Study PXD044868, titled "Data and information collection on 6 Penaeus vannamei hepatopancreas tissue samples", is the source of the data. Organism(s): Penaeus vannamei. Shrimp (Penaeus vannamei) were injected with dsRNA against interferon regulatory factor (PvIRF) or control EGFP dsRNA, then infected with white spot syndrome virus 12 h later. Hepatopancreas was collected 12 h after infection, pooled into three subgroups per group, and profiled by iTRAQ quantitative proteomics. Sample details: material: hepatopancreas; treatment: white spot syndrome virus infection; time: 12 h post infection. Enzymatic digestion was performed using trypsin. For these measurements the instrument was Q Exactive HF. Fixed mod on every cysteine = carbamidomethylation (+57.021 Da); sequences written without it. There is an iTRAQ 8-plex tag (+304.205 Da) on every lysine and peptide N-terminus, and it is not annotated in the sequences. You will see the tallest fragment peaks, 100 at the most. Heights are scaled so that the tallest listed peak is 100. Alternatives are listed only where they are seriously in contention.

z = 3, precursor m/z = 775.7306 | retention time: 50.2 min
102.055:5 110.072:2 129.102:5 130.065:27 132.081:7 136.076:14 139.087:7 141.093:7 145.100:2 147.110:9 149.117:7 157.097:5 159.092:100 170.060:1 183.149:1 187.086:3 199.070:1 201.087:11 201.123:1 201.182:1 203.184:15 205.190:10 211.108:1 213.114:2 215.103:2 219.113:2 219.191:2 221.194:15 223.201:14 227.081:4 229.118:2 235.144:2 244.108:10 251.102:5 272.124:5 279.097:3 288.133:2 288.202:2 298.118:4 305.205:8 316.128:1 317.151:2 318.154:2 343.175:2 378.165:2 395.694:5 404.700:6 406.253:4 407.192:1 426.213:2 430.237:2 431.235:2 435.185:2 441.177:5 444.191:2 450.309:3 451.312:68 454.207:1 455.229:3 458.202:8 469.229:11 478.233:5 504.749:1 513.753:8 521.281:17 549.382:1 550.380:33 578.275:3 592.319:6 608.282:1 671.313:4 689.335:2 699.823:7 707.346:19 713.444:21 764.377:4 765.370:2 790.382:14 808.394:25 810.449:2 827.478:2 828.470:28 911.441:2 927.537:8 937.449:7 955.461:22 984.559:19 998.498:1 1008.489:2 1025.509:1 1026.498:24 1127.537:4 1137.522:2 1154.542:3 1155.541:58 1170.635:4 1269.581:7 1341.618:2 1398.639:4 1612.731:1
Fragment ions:
* 451.312 = y1+
* 550.380 = y2+
* 713.444 = y3+
* 828.470 = y4+
* 927.537 = y5+
* 984.559 = y6+
* 1170.635 = y7+
* 406.253 = b1+
* 521.281 = b2+
* 592.319 = b3+
* 707.346 = b4+
* 808.394 = b5+
* 955.461 = b6+
* 1026.498 = b7+
* 1155.541 = b8+
* 1341.618 = b9+
* 1398.639 = b10+
* 1612.731 = b12+
* 689.335 = b4-H2O+
* 790.382 = b5-H2O+
* 937.449 = b6-H2O+
* 1008.489 = b7-H2O+
* 1137.522 = b8-H2O+
* 998.498 = a7+
* 1127.537 = a8+
* 129.102 = internal GV-CO
* 157.097 = internal GV
* 201.087 = internal AE
* 215.103 = internal VD
* 219.113 = internal FA
* 244.108 = internal WG
* 251.102 = internal DY-CO
* 272.124 = internal GVD
* 279.097 = internal DY
* 288.133 = internal EW-CO
* 298.118 = internal EW-H2O
* 316.128 = internal EW
* 343.175 = internal WGV
* 378.165 = internal VDY
* 435.185 = internal ADTF
* 458.202 = internal WGVD
* 102.055 = imm. E
* 136.076 = imm. Y
* 159.092 = imm. W
Best candidate: TDADTFAEWGVDYVK
Match confidence: 0.99
Alternatives: none in contention
Elemental formula: C92[13C]14H157N23[15N]2O33; Mass error: -3.7 ppm; Bond coverage: 14 of 14; Organism: Penaeus vannamei; Measured neutral mass: 2324.170 Da